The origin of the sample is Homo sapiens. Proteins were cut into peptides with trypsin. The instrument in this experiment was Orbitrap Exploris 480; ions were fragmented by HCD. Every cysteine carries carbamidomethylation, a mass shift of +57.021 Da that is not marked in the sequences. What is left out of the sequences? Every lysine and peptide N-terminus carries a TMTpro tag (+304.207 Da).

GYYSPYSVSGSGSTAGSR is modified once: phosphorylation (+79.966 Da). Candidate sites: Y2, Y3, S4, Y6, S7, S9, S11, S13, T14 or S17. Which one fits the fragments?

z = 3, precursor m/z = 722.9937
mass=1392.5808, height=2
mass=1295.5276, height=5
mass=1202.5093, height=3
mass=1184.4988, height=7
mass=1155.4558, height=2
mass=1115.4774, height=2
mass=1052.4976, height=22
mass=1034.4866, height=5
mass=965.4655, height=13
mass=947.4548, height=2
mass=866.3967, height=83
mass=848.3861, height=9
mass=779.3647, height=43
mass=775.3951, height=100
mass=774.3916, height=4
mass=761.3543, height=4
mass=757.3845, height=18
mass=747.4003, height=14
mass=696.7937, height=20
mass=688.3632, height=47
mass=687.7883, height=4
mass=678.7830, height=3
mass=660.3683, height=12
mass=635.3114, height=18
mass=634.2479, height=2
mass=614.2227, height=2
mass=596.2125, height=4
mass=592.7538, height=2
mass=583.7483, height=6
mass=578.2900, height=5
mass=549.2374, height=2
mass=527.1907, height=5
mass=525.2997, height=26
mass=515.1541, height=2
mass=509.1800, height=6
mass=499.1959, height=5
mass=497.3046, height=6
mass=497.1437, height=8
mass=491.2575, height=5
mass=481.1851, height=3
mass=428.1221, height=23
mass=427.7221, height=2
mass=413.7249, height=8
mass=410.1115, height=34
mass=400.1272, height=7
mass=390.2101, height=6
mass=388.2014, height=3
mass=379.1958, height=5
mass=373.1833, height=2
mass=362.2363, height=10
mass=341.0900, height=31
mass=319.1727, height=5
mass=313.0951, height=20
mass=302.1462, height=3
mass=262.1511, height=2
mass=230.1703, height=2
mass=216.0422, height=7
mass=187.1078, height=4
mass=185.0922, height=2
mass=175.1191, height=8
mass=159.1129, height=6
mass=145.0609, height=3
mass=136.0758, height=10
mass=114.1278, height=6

Site assignment: Y6 (GYYSPY(ph)SVSGSGSTAGSR). y12 at 1052.4976 and b6 at 1115.4774 can be matched with the modification on Y6, but not with it on S7. ion(s): y14++ at 696.7937, b4 at 775.3951 and y13 at 1295.5276 | fits: Y6 | does not fit: S4. The signal assigned to b3 at 688.3632, y14++ at 696.7937 and b4 at 775.3951 is compatible with Y6 and not with Y3.

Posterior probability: 0.99
Peak identities:
b4	775.3951
y10	866.3967
b3	688.3632
y9	779.3647
internal SPY(ph)-H2O	410.1115
internal PY(ph)	341.0900
b2	525.2997
internal SPY(ph)	428.1221
y12	1052.4976
y14++	696.7937
internal PY(ph)-CO	313.0951
b4-H2O	757.3845
y7	635.3114
a4	747.4003
y11	965.4655
a3	660.3683
immonium Y	136.0758
b1	362.2363
y10-H2O	848.3861
y1	175.1191
b7-H2O	1184.4988
immonium Y(ph)	216.0422
internal SV-CO	159.1129
a2	497.3046
y4	390.2101
internal PY(ph)SV	527.1907
y3	319.1727
y12-H2O	1034.4866
y6	578.2900
y13	1295.5276
y5	491.2575
y14-H2O++	687.7883
y9-H2O	761.3543
internal SV	187.1078
internal SG	145.0609
b7	1202.5093
y3-NH3	302.1462
internal SP	185.0922
y14	1392.5808
internal PY(ph)SVS	614.2227
b6	1115.4774
y4-NH3	373.1833
y11-H2O	947.4548
y2	262.1511
internal SPY(ph)S	515.1541